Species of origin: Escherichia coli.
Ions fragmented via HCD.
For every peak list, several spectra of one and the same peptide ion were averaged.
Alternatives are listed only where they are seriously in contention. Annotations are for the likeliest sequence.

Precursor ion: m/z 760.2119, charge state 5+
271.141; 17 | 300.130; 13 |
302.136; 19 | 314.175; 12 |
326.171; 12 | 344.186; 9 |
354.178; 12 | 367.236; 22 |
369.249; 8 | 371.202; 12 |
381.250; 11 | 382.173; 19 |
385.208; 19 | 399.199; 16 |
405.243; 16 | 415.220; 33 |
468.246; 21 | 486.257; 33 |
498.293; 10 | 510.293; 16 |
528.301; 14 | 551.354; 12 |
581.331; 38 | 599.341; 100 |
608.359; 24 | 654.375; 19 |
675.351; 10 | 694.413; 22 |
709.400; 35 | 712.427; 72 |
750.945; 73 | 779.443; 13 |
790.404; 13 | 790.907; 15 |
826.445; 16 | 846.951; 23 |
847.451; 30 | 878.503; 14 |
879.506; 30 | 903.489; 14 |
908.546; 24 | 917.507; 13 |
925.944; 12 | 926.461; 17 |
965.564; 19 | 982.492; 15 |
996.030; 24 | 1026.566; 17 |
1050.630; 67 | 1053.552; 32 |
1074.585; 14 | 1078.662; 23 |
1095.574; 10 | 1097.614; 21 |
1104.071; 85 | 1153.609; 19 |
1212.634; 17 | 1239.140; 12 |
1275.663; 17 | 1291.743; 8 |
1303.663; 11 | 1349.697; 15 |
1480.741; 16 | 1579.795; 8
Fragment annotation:
- 608.359: y(6)
- 709.400: y(7) +T
- 879.506: y(9) +GI
- 1026.566: y(10) +F
- 1097.614: y(11) +A
- 1212.634: y(12) +D
- 1349.697: y(13) +H
- 675.351: y(13)²⁺
- 1480.741: y(14) +M
- 1579.795: y(15) +V
- 790.404: y(15)²⁺
- 846.951: y(16)²⁺ +L
- 903.489: y(17)²⁺ +I
- 996.030: y(19)²⁺ +GQ
- 1053.552: y(20)²⁺ +D
- 1104.071: y(21)²⁺ +T
- 1153.609: y(22)²⁺ +V
- 1303.663: y(26)²⁺
- 344.186: b(3) +ITE
- 415.220: b(4) +A
- 528.301: b(5) +L
- 599.341: b(6) +A
- 712.427: b(7) +I
- 908.546: b(9) +PV
- 1078.662: b(11) +IG
- 1095.574: y(21)-NH3²⁺
- 326.171: b(3)-H2O
- 510.293: b(5)-H2O
- 581.331: b(6)-H2O
- 694.413: b(7)-H2O
- 302.136: internal-TEA
- 314.175: internal-EAL
- 367.236: internal-PVIG
- 369.249: internal-ALAI
- 381.250: internal-AIPV
- 385.208: internal-EALA
- 790.907: y(15)²⁺ iso1
- 847.451: y(16)²⁺ iso1
Matches:
#1 ITEALAIPVIGIGAGN[Deamidated]VTDGQILVMHDAFGITGGHIPK - very high
Calculated mass: 3796.0233 Da | Intensity explained: 64% | Protein: 3-methyl-2-oxobutanoate hydroxymethyltransferase (panB, P31057) | Protein positions: 191-228 | Organism: Escherichia coli | Order not fixed by the main ion series: I1-E3, P8-V9, I10-G11, G13-N16, G20-Q21, G30-I31, G33-K38